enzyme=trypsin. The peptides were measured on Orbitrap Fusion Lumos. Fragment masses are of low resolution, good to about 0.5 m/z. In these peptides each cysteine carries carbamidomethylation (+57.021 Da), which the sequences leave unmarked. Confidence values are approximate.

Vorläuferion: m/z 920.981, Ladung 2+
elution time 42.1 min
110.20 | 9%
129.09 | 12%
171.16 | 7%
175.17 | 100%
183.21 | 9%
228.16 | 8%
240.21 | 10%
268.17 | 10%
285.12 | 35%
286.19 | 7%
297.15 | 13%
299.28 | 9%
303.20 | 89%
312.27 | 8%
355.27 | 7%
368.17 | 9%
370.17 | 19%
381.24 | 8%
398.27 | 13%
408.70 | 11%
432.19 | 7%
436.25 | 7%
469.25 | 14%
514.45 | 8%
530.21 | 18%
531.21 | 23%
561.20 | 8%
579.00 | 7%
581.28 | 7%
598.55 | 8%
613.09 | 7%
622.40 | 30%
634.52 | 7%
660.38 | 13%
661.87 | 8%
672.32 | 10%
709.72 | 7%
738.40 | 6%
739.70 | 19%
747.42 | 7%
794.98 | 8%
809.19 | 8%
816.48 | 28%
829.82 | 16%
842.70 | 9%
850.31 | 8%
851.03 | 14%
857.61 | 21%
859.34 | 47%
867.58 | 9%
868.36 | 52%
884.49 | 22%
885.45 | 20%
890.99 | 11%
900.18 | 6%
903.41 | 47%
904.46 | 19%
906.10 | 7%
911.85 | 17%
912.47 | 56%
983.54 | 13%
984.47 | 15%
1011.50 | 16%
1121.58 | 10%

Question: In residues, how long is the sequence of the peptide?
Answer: 16 amino acid residues.

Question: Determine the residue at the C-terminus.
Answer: R, that is, arginine.

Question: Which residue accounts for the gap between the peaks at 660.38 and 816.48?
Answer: Observed 156.10, residue mass 156.10, matched to arginine (R).

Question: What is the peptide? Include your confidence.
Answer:
#1 VANLAESQPDREVEKR | secure

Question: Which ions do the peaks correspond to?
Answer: 175.17: y(1), 303.20: y(2), 432.19: y(3), 531.21: y(4), 660.38: y(5), 816.48: y(6), 579.00: y(9)(2+), 622.40: y(10)(2+), 171.16: b(2), 285.12: b(3), 398.27: b(4), 469.25: b(5), 1011.50: y(8)-NH3, 268.17: b(3)-NH3, 381.24: b(4)-NH3, 581.28: b(6)-NH3, 370.17: a(4), 911.85: p-H2O(2+)

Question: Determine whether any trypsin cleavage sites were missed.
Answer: Number missed: 2, directly after R11 and K15.

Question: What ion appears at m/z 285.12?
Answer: For m/z 285.12, the assignment is b(3): the first 3 residues (VAN), charge 1+.